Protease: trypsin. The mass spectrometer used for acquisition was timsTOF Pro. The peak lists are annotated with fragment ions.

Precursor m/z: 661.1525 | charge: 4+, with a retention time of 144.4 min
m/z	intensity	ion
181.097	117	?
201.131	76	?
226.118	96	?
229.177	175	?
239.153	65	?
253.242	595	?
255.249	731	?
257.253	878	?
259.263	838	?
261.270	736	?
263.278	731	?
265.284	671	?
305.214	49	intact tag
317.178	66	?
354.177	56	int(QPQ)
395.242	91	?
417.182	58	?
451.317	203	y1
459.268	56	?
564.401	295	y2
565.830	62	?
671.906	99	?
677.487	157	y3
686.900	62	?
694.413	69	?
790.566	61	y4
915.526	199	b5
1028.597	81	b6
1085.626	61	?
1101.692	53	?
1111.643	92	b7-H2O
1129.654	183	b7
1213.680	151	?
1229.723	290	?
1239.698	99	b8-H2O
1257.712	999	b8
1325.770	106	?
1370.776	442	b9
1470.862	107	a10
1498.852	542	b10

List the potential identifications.
(+304.21)-LRPEDITQIQPQQLLLK(+304.21) (almost certain, 99%)